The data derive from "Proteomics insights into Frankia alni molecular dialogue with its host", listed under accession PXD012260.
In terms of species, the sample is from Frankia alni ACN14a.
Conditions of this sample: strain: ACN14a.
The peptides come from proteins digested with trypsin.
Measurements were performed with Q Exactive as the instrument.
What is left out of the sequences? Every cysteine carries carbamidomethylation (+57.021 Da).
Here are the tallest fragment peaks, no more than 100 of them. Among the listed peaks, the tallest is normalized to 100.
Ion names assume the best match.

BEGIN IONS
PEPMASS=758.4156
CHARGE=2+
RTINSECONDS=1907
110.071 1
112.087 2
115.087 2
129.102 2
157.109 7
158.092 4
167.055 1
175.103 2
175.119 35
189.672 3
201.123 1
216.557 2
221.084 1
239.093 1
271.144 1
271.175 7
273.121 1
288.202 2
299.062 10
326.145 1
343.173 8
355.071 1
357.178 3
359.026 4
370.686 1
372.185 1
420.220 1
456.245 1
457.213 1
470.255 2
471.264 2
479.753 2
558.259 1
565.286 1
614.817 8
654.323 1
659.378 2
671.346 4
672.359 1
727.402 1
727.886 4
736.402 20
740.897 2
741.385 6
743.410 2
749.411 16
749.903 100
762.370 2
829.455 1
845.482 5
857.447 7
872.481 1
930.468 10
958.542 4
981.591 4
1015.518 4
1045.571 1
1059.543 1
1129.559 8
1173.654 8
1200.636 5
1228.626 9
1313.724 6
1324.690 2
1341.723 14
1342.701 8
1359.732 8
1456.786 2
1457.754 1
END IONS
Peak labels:
  175.119 y1 +R
  288.202 y2 +L
  659.378 y6
  845.482 y8 +SV
  1173.654 y11 +NTI
  1359.732 y13 +GE
  343.173 b3 +RGE
  457.213 b4 +N
  558.259 b5 +T
  671.346 b6 +I
  857.447 b8 +SV
  479.753 b9^2 +T
  1015.518 b10 +G
  1129.559 b11 +N
  565.286 b11^2
  1228.626 b12 +V
  614.817 b12^2
  1341.723 b13 +L
  157.109 y1-18
  158.092 y1-17
  271.175 y2-17
  1342.701 y13-17
  326.145 b3-17
  654.323 b6-17
  370.686 b7-18^2
  420.220 b8-18^2
  1324.690 b13-17
  829.455 a8
  1200.636 a12
  1313.724 a13
  749.411 precursor-18^2
  749.903 precursor-17^2
  201.123 IS internal
  273.121 TGN internal
  372.185 VTGN internal
  112.087 immonium R-17
Rank 1: RGENTISVTGNVLR, 99%
Error: +0.1 ppm
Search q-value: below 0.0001
Protein: Isocitrate dehydrogenase [NADP] (icd, Q0RKL6)
Position in protein: 532-545
Organism: Frankia alni
Residues whose order the peaks leave open: G2-E3, S7-V8